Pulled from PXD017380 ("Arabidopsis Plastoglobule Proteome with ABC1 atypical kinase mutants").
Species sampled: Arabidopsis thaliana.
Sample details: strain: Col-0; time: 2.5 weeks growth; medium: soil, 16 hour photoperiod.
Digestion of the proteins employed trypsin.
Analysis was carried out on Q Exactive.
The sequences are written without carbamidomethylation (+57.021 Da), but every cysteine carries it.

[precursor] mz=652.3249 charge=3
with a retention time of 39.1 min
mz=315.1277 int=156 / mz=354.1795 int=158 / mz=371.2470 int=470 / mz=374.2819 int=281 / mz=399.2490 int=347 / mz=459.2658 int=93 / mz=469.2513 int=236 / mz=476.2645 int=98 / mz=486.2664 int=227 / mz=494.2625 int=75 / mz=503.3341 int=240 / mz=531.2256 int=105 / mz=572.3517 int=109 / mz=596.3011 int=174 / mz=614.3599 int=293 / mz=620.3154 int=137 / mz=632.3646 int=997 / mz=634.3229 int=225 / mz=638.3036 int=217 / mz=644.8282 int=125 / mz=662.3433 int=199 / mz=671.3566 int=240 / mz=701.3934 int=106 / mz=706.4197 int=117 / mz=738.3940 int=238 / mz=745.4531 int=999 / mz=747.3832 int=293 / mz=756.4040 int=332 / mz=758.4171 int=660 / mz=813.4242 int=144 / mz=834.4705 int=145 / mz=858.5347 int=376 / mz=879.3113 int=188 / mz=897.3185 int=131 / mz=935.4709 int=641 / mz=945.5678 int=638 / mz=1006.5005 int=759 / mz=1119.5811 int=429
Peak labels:
m/z 374.28: y3
m/z 632.36: y5
m/z 745.45: y6
m/z 858.53: y7
m/z 945.57: y8
m/z 671.36: y12(2+)
m/z 756.40: y14(2+)
m/z 315.13: b3
m/z 897.32: b9
m/z 614.36: y5-H2O
m/z 662.34: y12-H2O(2+)
m/z 747.38: y14-H2O(2+)
m/z 879.31: b9-H2O
Peptide: AENEGLSDGLSLIEEVKK + an aluminium ion in place of three protons (+23.958 Da) (site open) (high)